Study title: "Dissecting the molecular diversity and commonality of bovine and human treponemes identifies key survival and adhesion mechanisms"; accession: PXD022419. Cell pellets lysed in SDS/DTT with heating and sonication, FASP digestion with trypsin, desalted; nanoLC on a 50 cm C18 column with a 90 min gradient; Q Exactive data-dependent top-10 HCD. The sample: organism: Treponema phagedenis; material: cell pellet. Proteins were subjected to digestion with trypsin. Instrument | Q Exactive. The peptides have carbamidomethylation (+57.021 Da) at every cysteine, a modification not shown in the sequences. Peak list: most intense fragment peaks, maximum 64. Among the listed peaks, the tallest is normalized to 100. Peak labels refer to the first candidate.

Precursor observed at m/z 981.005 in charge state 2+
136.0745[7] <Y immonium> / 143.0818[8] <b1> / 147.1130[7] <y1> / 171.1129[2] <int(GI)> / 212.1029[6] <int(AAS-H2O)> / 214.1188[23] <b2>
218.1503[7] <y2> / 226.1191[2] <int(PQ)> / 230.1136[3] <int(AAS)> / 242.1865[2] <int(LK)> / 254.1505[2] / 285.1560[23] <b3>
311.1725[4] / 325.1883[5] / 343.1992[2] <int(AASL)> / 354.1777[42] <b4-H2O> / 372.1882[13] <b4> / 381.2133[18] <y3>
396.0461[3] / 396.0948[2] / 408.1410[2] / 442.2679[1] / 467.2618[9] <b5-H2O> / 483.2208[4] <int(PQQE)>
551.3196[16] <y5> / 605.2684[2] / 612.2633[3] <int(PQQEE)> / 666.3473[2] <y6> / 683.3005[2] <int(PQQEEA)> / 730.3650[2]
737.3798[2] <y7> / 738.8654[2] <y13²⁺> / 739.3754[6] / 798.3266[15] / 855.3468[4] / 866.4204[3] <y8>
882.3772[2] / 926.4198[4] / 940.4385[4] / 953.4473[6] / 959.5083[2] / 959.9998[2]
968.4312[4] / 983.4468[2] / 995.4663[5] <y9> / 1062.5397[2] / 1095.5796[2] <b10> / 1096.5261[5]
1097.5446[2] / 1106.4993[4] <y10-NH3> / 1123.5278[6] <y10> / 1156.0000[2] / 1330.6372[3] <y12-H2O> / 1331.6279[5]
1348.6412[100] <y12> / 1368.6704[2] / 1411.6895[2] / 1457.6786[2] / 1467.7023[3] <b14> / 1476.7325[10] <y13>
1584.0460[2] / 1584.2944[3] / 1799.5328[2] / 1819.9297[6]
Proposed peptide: (carb)-VAASLKPQQEEADGIYAK (0.90)
Mods: carbamylation on the N-terminus
Molecular formula: C85H137N23O30
Calculated monoisotopic mass: 1959.9902 Da
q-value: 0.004
Order not shown by the fragments: P7-Q8